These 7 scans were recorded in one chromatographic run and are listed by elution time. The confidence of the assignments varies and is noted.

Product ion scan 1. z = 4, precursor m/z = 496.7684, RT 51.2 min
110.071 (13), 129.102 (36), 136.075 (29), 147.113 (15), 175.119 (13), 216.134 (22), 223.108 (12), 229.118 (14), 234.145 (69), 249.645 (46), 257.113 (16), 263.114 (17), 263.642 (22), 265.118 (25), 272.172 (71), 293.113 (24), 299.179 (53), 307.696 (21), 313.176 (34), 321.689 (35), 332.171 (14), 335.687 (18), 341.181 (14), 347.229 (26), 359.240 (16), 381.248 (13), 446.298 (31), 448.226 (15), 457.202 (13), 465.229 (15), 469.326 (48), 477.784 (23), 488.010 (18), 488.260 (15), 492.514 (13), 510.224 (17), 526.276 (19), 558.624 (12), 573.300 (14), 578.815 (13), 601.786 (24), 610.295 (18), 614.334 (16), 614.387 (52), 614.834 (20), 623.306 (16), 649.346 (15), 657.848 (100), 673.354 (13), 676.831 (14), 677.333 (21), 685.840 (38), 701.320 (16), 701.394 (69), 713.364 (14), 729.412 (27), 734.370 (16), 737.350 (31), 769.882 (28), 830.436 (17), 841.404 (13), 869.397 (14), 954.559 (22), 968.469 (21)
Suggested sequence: KHPPVE(-18.01)SGDTPKDPAVISK
Confidence: fairly high, 85%
Runners-up: something unlisted (very low, 15%)
Modifications: dehydration on E6; Formula: C88H142N24O28; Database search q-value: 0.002
Fragment annotation: 657.848: y13(2+) | 234.145: y2 | 614.387: y6 | 685.840: b13(2+) | 129.102: y1-H2O | 446.298: y4 | 769.882: b15(2+) | 729.412: y7 | 347.229: y3 | 477.784: y9(2+) | 954.559: y9 | 216.134: y2-H2O | 677.333: b13-H2O(2+) M+1 | 307.696: y6(2+) | 614.834: y12(2+) M+1 | 335.687: b6(2+) | 734.370: b14(2+) | 614.334: y12(2+) | 465.229: b9(2+) | 147.113: y1 | 332.171: int(HPP) | 341.181: int(PKD) | 713.364: y14(2+) | 676.831: b13-H2O(2+) | 110.071: immonium H | 492.514: prec-NH3(4+) | 381.248: int(PAVI)

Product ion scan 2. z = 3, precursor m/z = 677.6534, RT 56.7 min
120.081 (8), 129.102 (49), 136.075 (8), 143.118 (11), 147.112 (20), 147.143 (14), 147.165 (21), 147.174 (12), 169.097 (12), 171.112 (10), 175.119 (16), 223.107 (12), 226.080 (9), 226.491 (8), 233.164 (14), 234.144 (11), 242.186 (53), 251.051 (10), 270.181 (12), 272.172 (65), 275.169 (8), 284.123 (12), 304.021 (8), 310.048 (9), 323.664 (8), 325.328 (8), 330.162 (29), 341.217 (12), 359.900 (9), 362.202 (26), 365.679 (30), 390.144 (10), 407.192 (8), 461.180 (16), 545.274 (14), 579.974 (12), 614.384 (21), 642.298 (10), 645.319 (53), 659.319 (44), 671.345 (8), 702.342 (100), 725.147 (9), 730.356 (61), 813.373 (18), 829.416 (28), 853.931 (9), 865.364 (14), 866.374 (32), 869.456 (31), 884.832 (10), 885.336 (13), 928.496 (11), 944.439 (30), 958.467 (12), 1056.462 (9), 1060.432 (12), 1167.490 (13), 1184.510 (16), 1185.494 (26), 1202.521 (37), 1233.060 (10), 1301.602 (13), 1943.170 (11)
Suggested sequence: (+57.02)-VIAGM(+15.99)NAVEENQGPGESQK
Confidence: medium, 65%
Runners-up: something unlisted (very low, 35%)
Fragment annotation: 702.342: y7 | 730.356: b7 | 645.319: y6 | 242.186: a2 | 129.102: a1 | 659.319: b6 | 1202.521: y11 | 944.439: y9 | 829.416: b8 | 1185.494: y11-NH3 | 362.202: y3 | 147.112: y1 | 813.373: y8-NH3 | 1184.510: b11-NH3 | 545.274: b5 | 1301.602: y12 | 270.181: b2 | 341.217: b3 | 284.123: int(PGE) | 958.467: b9 | 143.118: int(AV-CO) | 390.144: int(AGM(+15.99)N) | 171.112: int(AV) | 642.298: b6-NH3 | 1056.462: y10-NH3 | 275.169: y2 | 407.192: y8-NH3(2+)

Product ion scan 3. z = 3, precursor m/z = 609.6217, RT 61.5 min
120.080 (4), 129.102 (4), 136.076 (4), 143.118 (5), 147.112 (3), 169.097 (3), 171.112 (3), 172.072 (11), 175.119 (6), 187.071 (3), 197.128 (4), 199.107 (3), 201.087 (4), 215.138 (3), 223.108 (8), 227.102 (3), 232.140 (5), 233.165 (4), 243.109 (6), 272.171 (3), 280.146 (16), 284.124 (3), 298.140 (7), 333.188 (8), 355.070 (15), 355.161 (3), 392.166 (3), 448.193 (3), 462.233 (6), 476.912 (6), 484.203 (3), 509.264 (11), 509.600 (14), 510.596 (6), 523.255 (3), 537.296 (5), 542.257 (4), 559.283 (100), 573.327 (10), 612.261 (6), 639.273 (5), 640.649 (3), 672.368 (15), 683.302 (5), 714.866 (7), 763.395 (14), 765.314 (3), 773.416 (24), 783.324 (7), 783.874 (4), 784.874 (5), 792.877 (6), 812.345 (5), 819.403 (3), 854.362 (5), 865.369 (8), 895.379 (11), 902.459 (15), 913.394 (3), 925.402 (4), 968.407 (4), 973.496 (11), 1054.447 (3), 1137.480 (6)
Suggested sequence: (+57.02)-GGAPAEGEGAAETLPEASR
Confidence: medium, 70%
Runners-up: something unlisted (very low, 30%)
Fragment annotation: 559.283: y5 | 773.416: y7 | 280.146: y5(2+) | 672.368: y6 | 902.459: y8 | 172.072: b2 | 973.496: y9 | 333.188: y3 | 223.108: y4-NH3(2+) | 298.140: int(PAE) | 783.324: b9 | 175.119: y1 | 243.109: b3 | 792.877: y16(2+) | 1137.480: b13-H2O | 462.233: y4 | 854.362: b10 | 925.402: b11 | 783.874: y16-H2O(2+) | 201.087: int(AE) | 197.128: int(TL-H2O) | 542.257: y5-NH3 | 227.102: int(PE) | 169.097: int(AP) | 355.161: int(PAEG) | 484.203: int(PAEGE) | 1054.447: b12 | 187.071: int(EG) | 215.138: int(TL) | 199.107: int(PE-CO) | 765.314: b9-H2O

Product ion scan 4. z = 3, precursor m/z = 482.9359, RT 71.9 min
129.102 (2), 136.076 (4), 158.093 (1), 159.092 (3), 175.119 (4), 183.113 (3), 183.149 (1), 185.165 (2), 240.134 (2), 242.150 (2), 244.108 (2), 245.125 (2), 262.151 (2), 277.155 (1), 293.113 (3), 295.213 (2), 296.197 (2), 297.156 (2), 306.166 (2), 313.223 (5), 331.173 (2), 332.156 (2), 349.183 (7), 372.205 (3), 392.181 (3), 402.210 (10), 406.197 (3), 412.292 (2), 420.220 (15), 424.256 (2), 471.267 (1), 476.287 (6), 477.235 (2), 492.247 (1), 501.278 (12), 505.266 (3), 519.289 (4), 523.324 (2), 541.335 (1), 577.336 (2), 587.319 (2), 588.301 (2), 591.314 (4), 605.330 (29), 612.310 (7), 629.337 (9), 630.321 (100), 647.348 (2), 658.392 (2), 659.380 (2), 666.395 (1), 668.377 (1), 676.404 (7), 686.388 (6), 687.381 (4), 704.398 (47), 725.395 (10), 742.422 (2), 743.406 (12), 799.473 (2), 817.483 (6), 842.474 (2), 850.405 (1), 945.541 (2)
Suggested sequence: KAIYEVLQ(-17.03)VASSR
Confidence: medium, 75%
Runners-up: something unlisted (very low, 25%)
Fragment annotation: 630.321: y6 | 704.398: b6 | 605.330: b5 | 420.220: y4 | 501.278: y5-H2O | 743.406: y7 | 402.210: y4-H2O | 725.395: y7-H2O | 612.310: y6-H2O | 676.404: a6 | 349.183: y3 | 817.483: b7 | 476.287: b4 | 686.388: b6-H2O | 313.223: b3 | 519.289: y5 | 136.076: immonium Y | 175.119: y1 | 293.113: int(YE) | 183.113: b2-NH3 | 406.197: int(IYE) | 372.205: y7(2+) | 392.181: int(YEV) | 505.266: int(IYEV) | 588.301: b5-NH3 | 245.125: y2-NH3 | 587.319: b5-H2O | 577.336: a5 | 295.213: b3-H2O | 477.235: int(AIYE) | 331.173: y3-H2O | 296.197: b3-NH3 | 842.474: y8 | 262.151: y2 | 332.156: y3-NH3 | 799.473: b7-H2O | 158.093: y1-NH3 | 277.155: int(IY)

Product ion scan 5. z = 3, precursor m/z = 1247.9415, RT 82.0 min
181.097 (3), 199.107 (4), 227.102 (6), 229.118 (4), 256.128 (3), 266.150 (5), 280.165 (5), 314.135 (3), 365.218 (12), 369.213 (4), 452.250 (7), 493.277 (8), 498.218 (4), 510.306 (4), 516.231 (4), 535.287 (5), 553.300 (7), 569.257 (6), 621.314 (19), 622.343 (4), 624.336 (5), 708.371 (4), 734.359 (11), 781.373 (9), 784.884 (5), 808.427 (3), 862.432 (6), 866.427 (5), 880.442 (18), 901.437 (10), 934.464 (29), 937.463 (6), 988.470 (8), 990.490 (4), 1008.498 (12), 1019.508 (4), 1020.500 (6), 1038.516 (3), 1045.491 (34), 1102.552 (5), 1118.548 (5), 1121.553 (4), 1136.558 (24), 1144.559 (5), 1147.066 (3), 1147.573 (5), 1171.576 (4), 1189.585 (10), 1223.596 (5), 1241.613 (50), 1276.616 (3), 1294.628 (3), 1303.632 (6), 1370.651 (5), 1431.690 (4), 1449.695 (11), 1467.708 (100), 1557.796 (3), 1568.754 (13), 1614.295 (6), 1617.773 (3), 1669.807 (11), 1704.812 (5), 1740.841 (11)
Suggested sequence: VEEASPPAVQQPTDPASPTVATTPEPVGSD(-18.01)AGDKNATK
Confidence: very low, 10%
Runners-up: VEEASPPAVQQPTDPASPTVATTPEPVGSDAGD(-18.01)KNATK (very low, 10%); VEEASPPAVQQPTDPASPTVATTPEPVGSDAGDKNAT(-18.01)K (very low, 5%); something unlisted (medium, 75%)
Same sequence; the site is what is uncertain.
Fragment annotation for the leading candidate: 1467.708: y15 | 1241.613: y13 | 1045.491: y11 | 1136.558: b11 | 621.314: y13(2+) | 880.442: b9 | 1568.754: y16 | 365.218: int(PPAV) | 1008.498: b10 | 734.359: y15(2+) | 1669.807: y17 | 1740.841: y18 | 1449.695: b14 | 901.437: y9 | 781.373: b8 | 493.277: int(PPAVQ) | 988.470: y10 | 553.300: int(PASPTV) | 1303.632: y27(2+) | 569.257: int(PTDPAS) | 862.432: b9-H2O | 227.102: int(PE) | 266.150: int(PPA) | 1704.812: b17 | 1118.548: b11-H2O | 1147.573: y24(2+) M+1 | 784.884: y16(2+) | 1144.559: y12 | 1370.651: y14 | 1223.596: y13-H2O | 516.231: b5 | 199.107: int(PT) | 498.218: b5-H2O | 1019.508: y21(2+) | 229.118: b2 | 990.490: b10-H2O | 369.213: int(PTVA) | 1431.690: y29(2+) | 181.097: int(PT-H2O) | 256.128: int(ASP) | 1294.628: y27-H2O(2+) | 314.135: int(PTD) | 1147.066: y24(2+) | 1617.773: b16

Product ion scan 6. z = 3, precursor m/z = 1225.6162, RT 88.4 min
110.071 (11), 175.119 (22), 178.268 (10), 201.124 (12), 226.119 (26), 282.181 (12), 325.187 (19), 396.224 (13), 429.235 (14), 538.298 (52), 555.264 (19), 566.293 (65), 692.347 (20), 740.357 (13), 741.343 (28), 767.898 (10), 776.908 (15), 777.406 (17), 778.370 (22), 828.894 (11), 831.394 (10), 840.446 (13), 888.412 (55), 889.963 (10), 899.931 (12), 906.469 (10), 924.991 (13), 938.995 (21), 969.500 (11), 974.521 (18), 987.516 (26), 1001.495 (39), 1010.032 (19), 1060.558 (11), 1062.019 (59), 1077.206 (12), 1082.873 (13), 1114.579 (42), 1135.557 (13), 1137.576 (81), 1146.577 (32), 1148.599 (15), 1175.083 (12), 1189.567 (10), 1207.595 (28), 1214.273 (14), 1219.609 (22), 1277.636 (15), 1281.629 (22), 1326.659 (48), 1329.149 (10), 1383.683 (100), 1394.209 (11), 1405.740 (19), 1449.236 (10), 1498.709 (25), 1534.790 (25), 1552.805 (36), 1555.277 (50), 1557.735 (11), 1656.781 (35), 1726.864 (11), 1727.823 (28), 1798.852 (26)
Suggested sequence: VTVEHPDKLEEKFPQVAATGDGPDIIFWAH(+57.02)DR
Confidence: low, 40%
Runners-up: VTVEHPDKLEEKFPQVAATGDGPDIIFWAHD(+57.02)R (very low, 35%); something unlisted (very low, 25%)
Same sequence; the site is what is uncertain.
Fragment annotation for the leading candidate: 1383.683: y11 | 1137.576: b21-H2O(2+) | 566.293: b5 | 1062.019: y19(2+) | 888.412: y6 | 538.298: a5 | 1555.277: y27(2+) | 1326.659: y10 | 1114.579: y8 | 1001.495: y7 | 1552.805: b13 | 1656.781: y14 | 1146.577: b21(2+) | 1727.823: y15 | 741.343: y5 | 226.119: int(PQ) | 1798.852: y16 | 1534.790: b13-H2O | 1498.709: y12 | 1219.609: prec-H2O(3+) | 175.119: y1 | 778.370: b7 | 938.995: b16(2+) | 692.347: y11(2+) | 1405.740: b12 | 1010.032: b18(2+) | 555.264: y4 | 325.187: int(PQV) | 974.521: b17(2+) | 777.406: b13(2+) M+1 | 776.908: b13(2+) | 1148.599: b10 | 1277.636: b11 | 429.235: b4 | 396.224: int(PQVA) | 1135.557: y20(2+) | 282.181: b3-H2O | 201.124: b2 | 1175.083: b22(2+) | 899.931: y16(2+) | 110.071: immonium H | 1394.209: b26(2+) | 1060.558: b19(2+) | 828.894: y14(2+) | 1449.236: y25(2+) | 767.898: b13-H2O(2+) | 906.469: b8 | 1329.149: b25-NH3(2+)

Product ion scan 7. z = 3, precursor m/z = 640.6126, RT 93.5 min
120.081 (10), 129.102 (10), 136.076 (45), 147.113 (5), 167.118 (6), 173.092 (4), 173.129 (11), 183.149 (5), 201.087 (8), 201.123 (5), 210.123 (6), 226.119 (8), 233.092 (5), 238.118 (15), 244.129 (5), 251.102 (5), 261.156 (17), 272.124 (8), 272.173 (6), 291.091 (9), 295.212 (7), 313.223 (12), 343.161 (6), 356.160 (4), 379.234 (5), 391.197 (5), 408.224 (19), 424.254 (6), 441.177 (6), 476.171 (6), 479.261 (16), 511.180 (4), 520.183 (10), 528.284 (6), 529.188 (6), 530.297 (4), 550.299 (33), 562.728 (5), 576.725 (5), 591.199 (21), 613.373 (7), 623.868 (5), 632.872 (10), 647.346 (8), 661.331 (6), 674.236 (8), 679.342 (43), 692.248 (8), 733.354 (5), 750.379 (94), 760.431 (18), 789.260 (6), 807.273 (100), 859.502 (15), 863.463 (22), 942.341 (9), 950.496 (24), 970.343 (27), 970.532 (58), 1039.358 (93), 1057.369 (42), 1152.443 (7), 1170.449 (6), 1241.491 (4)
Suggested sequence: not identified

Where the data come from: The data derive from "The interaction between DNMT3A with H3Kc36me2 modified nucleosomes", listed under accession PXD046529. Species of origin: Homo sapiens. Sample details: material: recombinant DNMT3A1 (1-427) in complex with H3Kc36me2 nucleosomes; treatment: EDC/sulfo-NHS cross-linking; extract: gel bands above DNMT3A1 1-427, tryptic digest. Digestion protease: trypsin. The mass spectrometer was Orbitrap Fusion Lumos.